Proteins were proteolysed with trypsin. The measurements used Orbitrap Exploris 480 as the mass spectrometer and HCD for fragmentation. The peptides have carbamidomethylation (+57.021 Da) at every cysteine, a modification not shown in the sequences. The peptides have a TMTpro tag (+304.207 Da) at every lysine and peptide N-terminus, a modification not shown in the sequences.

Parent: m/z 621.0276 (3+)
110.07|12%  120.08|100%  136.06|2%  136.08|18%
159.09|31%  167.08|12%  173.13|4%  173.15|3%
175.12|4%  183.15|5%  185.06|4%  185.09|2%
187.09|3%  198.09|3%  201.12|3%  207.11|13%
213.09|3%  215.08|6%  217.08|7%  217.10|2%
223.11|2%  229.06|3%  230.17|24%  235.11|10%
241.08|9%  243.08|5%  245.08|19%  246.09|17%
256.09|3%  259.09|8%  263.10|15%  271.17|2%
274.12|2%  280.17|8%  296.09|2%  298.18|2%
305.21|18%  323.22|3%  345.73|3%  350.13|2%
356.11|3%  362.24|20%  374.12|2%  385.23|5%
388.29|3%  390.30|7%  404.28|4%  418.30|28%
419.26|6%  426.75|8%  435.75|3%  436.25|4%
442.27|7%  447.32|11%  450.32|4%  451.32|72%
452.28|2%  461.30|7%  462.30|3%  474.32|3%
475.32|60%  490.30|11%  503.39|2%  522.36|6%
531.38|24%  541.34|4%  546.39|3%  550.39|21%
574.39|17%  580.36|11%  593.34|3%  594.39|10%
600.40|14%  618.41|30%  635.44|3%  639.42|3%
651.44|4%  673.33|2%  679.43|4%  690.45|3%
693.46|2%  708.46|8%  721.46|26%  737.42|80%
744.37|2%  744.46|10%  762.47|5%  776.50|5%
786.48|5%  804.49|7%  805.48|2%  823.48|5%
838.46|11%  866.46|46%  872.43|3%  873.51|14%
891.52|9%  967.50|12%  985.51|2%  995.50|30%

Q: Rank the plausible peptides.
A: LLSWSFDGTVK
How sure: 99%

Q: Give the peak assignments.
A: Imm-F at 120.08, Imm-W at 159.09, intact tag at 305.21, y4-H2O 2+ at 345.73, int(SFD) at 350.13, a1 at 390.30, b1 at 418.30, y1 at 451.32, a2 at 503.39, b2 at 531.38, y2 at 550.39, b3-H2O at 600.40, b3 at 618.41, y3 at 651.44, y4-H2O at 690.45, y4 at 708.46, a4 at 776.50, b4-H2O at 786.48, b4 at 804.49, y5 at 823.48, b5-H2O at 873.51, b5 at 891.52

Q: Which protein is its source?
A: Apoptotic protease-activating factor 1 (APAF1, O14727), residues 1058 to 1068.

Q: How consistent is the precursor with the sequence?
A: The calculated m/z comes out at 621.0287, for an error of -1.7 ppm.